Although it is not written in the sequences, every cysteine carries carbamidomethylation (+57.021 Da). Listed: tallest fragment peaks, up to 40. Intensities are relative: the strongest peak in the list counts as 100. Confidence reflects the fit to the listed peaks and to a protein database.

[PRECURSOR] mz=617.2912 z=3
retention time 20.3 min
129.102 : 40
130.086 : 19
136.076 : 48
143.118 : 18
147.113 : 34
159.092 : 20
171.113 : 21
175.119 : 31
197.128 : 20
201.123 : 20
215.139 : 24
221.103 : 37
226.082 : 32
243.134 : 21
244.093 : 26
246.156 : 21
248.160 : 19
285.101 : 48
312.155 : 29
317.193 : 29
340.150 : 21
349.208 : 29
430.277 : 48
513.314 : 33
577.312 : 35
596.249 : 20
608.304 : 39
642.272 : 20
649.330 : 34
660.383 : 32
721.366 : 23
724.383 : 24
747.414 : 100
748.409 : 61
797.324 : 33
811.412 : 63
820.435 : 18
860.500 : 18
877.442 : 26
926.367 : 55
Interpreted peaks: 175.12 y1+ | 221.10 b2-CH4SO+ | 246.16 y2+ | 285.10 b2+ | 312.16 int. PVD | 317.19 y3+ | 430.28 y4+ | 513.31 y5-CH4SO+ | 577.31 y5+ | 596.25 b5+ | 642.27 int. PVDSNE | 660.38 y6-CH4SO+ | 724.38 y6+ | 747.41 y7-CH4SO+ | 797.32 b7+ | 811.41 y7+ | 860.50 y8-CH4SO+ | 926.37 b8+
Proposed peptide: M[+15.9949]HPVDSNELSFM[+15.9949]LAAR
Estimated probability: 98%
Share of listed intensity explained: 52% | Neutral mass: 1848.852 Da

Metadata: Digestion of the proteins employed trypsin. Instrument = Q Exactive; fragmentation = HCD.